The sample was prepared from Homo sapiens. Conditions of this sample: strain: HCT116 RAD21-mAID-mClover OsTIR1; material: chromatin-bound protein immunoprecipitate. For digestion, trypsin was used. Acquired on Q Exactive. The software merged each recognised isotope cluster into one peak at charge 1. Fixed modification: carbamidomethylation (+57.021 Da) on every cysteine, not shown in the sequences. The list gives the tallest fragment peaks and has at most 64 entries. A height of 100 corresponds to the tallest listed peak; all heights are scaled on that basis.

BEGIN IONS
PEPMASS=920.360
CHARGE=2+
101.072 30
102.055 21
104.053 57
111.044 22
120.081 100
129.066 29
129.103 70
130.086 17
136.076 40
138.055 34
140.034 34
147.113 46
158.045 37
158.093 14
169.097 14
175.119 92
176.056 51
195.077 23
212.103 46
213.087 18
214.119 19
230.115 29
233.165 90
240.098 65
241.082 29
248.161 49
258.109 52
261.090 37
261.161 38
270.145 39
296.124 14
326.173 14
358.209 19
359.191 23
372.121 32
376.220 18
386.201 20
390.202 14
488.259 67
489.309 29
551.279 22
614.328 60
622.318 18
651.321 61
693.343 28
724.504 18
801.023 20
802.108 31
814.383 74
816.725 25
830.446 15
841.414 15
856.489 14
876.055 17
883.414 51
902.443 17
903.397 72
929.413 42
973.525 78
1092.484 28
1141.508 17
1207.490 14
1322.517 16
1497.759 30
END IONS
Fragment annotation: 175.119 y1 | 814.383 y6 | 488.259 y4 | 240.098 b2-H2O | 651.321 y5 | 104.053 imm(M) | 258.109 b2 | 929.413 y7 | 136.076 imm(Y) | 372.121 b3-NH3 | 101.072 a1 | 241.082 b2-NH3 | 230.115 a2 | 1092.484 y8 | 102.055 imm(E) | 1322.517 y10 | 1207.490 y9 | 158.093 y1-NH3
Proposed sequence: QEMEDDYDYYGQQR
Confidence: 99%
Competing matches: none in contention
Mods: none; Chemical formula: C77H106N20O31S; Monoisotopic mass: 1838.7054 Da; Share of listed intensity explained: 34%; Backbone bonds with an ion: 9 of 13; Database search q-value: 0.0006; Order not shown by the fragments: Q1-E2, M3-E4, G11-Q13